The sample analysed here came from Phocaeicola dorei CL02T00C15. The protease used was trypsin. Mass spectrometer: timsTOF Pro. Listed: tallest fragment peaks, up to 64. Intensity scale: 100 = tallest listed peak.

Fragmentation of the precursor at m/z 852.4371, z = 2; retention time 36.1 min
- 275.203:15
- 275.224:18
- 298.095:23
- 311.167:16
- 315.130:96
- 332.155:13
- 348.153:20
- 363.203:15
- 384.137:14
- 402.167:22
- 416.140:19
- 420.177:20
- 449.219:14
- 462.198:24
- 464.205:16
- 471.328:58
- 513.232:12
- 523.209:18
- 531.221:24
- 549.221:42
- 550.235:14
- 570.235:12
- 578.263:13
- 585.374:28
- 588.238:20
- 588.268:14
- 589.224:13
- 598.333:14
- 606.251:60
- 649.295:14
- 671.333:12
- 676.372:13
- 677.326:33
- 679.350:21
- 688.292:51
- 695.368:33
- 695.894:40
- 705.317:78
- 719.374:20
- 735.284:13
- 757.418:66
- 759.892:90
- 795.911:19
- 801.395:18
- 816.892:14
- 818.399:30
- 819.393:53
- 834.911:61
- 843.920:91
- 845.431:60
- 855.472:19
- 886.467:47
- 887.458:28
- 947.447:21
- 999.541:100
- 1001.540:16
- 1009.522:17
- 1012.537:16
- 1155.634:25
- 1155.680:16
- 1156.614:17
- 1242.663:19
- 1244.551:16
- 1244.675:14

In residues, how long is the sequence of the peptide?
A total of 16 residues.

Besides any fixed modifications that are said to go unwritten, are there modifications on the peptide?
No, none.

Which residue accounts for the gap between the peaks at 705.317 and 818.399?
Here the gap is 113.082, a match for leucine or isoleucine (L/I) with its residue mass of 113.084.

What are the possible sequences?
NAEFSGVLEGDNPVKK
Chance of being right: 99%

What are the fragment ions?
{"y2": 275.203, "y4": 471.328, "y5": 585.374, "y7": 757.418, "y8": 886.467, "y9": 999.541, "y11": 1155.634, "y12": 1242.663, "y13^2": 695.368, "y14^2": 759.892, "b3": 315.130, "b4": 462.198, "b5": 549.221, "b6": 606.251, "b7": 705.317, "b8": 818.399, "b9": 947.447, "b5-H2O": 531.221, "b6-H2O": 588.238, "b6-NH3": 589.224, "b7-NH3": 688.292, "a7": 677.326, "parent-NH3^2": 843.920, "int(AEF)": 348.153, "int(EGDN)": 416.140}

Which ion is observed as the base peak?
m/z 999.541 is assigned as y9, that is, the last 9 residues (LEGDNPVKK), charge 1+.

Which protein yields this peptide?
Cell surface protein (F2Y61_01350, A0A5M5ZYU3), residues 87 to 102; number of other genes with the same peptide: 2.

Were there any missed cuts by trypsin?
Yes: after K15 (1 in all).

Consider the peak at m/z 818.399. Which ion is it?
Peak m/z 818.399 -> b8: the first 8 residues (NAEFSGVL), charge 1+.